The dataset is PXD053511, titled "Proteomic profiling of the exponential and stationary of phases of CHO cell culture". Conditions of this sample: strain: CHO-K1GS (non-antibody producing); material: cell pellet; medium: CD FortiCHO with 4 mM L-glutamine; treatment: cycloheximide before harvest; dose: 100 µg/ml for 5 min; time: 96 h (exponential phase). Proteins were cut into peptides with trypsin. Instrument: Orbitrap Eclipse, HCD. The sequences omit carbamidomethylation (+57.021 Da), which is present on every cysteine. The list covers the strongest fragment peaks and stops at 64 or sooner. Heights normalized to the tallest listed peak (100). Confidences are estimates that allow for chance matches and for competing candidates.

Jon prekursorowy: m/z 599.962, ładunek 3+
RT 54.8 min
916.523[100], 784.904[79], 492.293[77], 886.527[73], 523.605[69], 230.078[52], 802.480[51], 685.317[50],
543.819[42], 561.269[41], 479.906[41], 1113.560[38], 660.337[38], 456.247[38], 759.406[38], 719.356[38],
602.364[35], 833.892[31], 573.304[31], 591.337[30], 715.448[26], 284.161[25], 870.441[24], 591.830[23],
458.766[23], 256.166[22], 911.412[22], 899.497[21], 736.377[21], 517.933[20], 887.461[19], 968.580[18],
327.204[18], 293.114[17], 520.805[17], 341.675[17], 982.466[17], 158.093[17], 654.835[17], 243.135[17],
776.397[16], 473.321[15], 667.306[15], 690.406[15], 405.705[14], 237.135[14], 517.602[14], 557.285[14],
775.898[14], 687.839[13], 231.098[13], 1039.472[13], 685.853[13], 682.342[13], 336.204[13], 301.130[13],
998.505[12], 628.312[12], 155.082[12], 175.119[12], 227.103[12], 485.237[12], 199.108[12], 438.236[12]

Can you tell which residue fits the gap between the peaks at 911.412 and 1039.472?
The peaks are 128.060 apart, matching glutamine (Q) with residue mass 128.059.

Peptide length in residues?
The peptide has 16 residues.

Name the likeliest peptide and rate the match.
- GGDPTKEPEQVVHYEI (0.99)

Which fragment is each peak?
230.08 [b3], 243.14 [y2-H2O], 327.20 [int. PTK], 336.20 [int. VVH], 456.25 [int. PTKE], 523.61 [y13^3], 557.29 [y9^2], 561.27 [y4], 660.34 [y5], 667.31 [b7-H2O], 682.34 [int. PTKEPE], 685.32 [b7], 685.85 [y11^2], 687.84 [b13^2], 736.38 [y12^2], 759.41 [y6], 775.90 [y13-H2O^2], 776.40 [y13-NH3^2], 784.90 [y13^2], 833.89 [b15^2], 870.44 [y7-NH3], 887.46 [y7], 911.41 [b9], 998.51 [y8-H2O], 1039.47 [b10], 1113.56 [y9]